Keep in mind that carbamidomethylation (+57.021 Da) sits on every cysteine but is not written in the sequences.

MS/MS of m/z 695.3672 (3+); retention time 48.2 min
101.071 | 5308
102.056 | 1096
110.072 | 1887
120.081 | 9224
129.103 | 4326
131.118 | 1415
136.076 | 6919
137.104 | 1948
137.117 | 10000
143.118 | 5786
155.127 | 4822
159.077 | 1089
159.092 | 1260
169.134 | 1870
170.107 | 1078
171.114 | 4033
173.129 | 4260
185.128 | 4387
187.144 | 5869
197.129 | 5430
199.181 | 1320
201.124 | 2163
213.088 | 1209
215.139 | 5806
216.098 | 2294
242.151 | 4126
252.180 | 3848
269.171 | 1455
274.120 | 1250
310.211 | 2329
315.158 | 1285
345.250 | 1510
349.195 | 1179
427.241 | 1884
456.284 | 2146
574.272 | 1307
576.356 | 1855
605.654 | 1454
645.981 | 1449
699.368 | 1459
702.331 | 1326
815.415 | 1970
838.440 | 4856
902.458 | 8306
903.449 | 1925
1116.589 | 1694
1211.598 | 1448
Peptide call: LTLQPVDNSTISLQM(+15.99)GTNK(+8.01)
Reliability: secure, 99%
Chemical formula: C81[13C]6H150N22[15N]2O32S
Monoisotopic mass: 2083.0711 Da
Share of listed intensity explained: 41%
Bonds covered: 10 of 18
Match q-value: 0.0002
From protein: Calponin-3 (CNN3, Q15417)
Measured neutral mass: 2083.080 Da
Peak labels: 155.127 y(1), 269.171 y(2), 427.241 y(4), 574.272 y(5), 702.331 y(6), 815.415 y(7), 902.458 y(8), 1116.589 y(10), 215.139 b(2), 456.284 b(4), 137.117 y(1)-H2O, 197.129 b(2)-H2O, 310.211 b(3)-H2O, 187.144 a(2), 101.071 Q immonium

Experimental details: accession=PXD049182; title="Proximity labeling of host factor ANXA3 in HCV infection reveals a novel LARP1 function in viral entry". Recorded for this sample: organism: Homo sapiens; hepatitis C virus; strain: Huh7.5; material: cell lysate streptavidin pull-down; extract: biotinylated proteins, streptavidin enrichment, in-gel trypsin digest. For digestion, trypsin was used. The instrument in this experiment was Q Exactive; ions were fragmented by HCD.